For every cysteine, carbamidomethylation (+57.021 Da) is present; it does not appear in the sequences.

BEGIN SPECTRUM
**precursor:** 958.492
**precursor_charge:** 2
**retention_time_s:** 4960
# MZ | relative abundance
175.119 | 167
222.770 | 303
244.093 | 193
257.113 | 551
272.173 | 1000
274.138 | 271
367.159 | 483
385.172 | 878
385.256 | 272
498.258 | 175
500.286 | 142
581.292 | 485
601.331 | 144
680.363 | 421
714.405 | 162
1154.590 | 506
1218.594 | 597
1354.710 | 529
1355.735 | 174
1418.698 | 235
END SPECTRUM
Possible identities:
- [Formyl]-LDQITVEEVM[Oxidation]LTDIPR | very likely
PTMs: formylation on the N-terminus and oxidation on M10
Formula: C82H138N20O30S
Calculated monoisotopic mass: 1914.9608 Da
Bonds covered: 10 of 15
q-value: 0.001
Source protein: Cyclic di-AMP receptor B (darB, O31698)
Protein positions: 81-96
Protein's organism: Bacillus subtilis
Precursor neutral mass: 1914.969 Da
Stretches of unproven order: L1-D2, T5-V6, E7-M10
Fragment matches: [(175.12, "y1"), (244.09, "internal DQ"), (257.11, "b2"), (272.17, "y2"), (367.16, "b3-H2O"), (385.17, "b3"), (385.26, "y3"), (498.26, "b4"), (500.29, "y4"), (581.29, "b5-H2O"), (601.33, "y5"), (680.36, "b6-H2O"), (714.41, "y6"), (1218.59, "y10"), (1418.70, "y12")]

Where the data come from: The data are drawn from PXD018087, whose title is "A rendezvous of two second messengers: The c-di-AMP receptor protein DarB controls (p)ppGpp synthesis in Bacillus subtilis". Source species: Bacillus subtilis subsp. subtilis str. 168. Recorded for this sample: strain: 168; material: affinity pull-down eluate; extract: SDS-PAGE gel band, in-gel trypsin digest. The proteins had been digested by trypsin. Frag. method: HCD.